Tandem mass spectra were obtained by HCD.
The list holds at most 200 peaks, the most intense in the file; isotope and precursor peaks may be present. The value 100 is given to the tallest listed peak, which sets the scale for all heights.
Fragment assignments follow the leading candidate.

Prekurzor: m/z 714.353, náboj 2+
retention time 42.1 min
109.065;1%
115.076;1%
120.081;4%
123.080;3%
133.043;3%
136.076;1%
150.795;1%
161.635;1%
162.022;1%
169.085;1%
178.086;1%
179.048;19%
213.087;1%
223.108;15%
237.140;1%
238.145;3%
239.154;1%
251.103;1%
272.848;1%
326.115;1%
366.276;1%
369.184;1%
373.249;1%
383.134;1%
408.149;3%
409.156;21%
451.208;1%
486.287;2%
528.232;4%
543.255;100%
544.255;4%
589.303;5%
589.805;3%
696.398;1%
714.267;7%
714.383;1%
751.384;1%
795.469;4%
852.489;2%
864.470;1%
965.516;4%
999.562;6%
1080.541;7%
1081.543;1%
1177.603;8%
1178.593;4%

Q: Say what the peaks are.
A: 179.048 [y1 +C[+57.0215]]; 326.115 [y2 +F]; 383.134 [y3 +G]; 751.384 [y6 +RLV]; 864.470 [y7 +L]; 965.516 [y8 +T]; 1080.541 [y9 +N[+0.9840]]; 1177.603 [y10 +P]; 589.303 [y10++]; 251.103 [b2 +SY]; 223.108 [a2]; 696.398 [internal PN[+0.9840]TLRL]; 120.081 [immonium F]; 133.043 [immonium C(cam)]; 136.076 [immonium Y]; 589.805 [y10++ isotope]; 1081.543 [y9 isotope]

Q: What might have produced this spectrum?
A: SYPN[+0.9840]TLRLVGFC[+57.0215]
P(correct): 99%